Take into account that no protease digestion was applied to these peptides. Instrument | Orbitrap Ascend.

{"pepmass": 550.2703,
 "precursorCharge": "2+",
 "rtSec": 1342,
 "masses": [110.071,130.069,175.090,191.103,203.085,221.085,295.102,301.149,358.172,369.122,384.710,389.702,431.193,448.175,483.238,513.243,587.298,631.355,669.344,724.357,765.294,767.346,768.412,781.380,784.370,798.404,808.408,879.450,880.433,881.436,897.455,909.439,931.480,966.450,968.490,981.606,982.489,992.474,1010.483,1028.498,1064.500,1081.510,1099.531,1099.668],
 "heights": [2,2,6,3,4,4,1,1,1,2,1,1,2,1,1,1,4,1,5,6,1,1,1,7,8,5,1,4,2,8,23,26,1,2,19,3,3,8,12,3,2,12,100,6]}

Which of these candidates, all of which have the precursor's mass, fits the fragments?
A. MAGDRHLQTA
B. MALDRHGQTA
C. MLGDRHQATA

Chosen: B (MALDRHGQTA).

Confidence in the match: almost certain, 99%
Fragment assignments: 110.07 immonium H, 175.09 a2, 191.10 y2, 203.09 b2, 301.15 y3-H2O, 358.17 y4-H2O, 431.19 b4, 513.24 y5, 587.30 b5, 669.34 y6, 724.36 b6, 767.35 y7-NH3, 781.38 b7, 784.37 y7, 879.45 y8-H2O, 880.43 y8-NH3, 881.44 a8, 897.46 y8, 909.44 b8, 968.49 y9, 982.49 a9, 992.47 b9-H2O, 1010.48 b9, 1099.53 prec